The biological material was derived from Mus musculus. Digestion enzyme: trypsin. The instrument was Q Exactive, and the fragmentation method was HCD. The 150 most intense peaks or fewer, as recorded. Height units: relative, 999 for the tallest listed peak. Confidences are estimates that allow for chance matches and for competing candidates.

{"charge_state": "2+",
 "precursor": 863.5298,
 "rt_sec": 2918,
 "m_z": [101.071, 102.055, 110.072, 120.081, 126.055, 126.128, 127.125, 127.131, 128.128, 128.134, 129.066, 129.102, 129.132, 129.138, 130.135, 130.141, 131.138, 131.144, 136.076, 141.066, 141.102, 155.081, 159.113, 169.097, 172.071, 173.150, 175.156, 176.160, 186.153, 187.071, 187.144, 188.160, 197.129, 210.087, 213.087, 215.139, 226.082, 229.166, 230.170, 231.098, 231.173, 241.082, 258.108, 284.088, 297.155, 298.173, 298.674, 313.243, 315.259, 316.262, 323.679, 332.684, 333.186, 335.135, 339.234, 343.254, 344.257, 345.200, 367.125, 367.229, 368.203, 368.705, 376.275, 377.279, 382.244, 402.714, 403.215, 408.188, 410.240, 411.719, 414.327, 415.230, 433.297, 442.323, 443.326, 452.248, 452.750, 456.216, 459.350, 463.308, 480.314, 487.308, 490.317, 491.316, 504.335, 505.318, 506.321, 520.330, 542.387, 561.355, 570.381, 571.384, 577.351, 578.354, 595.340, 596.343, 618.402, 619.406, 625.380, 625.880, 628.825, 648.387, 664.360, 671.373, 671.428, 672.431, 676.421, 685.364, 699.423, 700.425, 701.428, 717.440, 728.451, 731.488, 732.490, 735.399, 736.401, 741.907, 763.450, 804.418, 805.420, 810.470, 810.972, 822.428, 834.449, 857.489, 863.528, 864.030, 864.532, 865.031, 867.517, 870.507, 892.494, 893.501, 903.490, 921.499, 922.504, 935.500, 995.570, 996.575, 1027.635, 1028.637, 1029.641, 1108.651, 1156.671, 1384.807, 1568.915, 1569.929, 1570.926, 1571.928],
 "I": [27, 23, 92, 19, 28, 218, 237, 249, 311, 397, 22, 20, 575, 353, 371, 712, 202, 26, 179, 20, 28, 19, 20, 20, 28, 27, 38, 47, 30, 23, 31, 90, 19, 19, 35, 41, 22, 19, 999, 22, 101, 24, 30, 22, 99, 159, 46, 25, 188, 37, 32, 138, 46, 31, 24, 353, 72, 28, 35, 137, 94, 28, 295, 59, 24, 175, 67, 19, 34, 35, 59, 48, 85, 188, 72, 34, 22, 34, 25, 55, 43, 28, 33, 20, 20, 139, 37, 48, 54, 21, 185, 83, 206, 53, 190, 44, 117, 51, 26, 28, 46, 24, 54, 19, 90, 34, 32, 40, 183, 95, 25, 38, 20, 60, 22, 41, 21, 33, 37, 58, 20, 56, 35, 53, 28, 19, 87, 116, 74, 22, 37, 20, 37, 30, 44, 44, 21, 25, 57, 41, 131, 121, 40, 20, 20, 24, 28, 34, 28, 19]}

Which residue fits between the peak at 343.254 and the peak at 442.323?
The interval measures 99.069 and matches valine (V), residue mass 99.068.

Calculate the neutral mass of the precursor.
Computed: 1725.045 Da. Method: (m/z − 1.00728) × 2.

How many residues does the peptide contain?
Residues: 11.

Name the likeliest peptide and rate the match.
1) (+229.16)-LVQEPAQIIEK(+229.16), 99%

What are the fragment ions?
* 101.071 = Imm-Q
* 102.055 = Imm-E
* 126.128 = tag reporter
* 127.125 = tag reporter
* 127.131 = tag reporter
* 128.128 = tag reporter
* 128.134 = tag reporter
* 129.132 = tag reporter
* 129.138 = tag reporter
* 130.135 = tag reporter
* 130.141 = tag reporter
* 131.138 = tag reporter
* 131.144 = tag reporter
* 230.170 = whole tag
* 231.173 = whole tag iso1
* 297.155 = internal PAQ
* 315.259 = a1
* 316.262 = a1 iso1
* 343.254 = b1
* 344.257 = b1 iso1
* 376.275 = y1
* 377.279 = y1 iso1
* 410.240 = internal PAQI
* 414.327 = a2
* 442.323 = b2
* 443.326 = b2 iso1
* 487.308 = y2-H2O
* 505.318 = y2
* 506.321 = y2 iso1
* 542.387 = a3
* 570.381 = b3
* 571.384 = b3 iso1
* 618.402 = y3
* 619.406 = y3 iso1
* 671.428 = a4
* 672.431 = a4 iso1
* 699.423 = b4
* 700.425 = b4 iso1
* 701.428 = b4 iso2
* 731.488 = y4
* 732.490 = y4 iso1
* 863.528 = p++
* 864.030 = p++ iso1
* 864.532 = p++ iso2
* 865.031 = p++ iso3
* 867.517 = b6
* 995.570 = b7
* 996.575 = b7 iso1
* 1027.635 = y7
* 1028.637 = y7 iso1
* 1029.641 = y7 iso2
* 1108.651 = b8
* 1156.671 = y8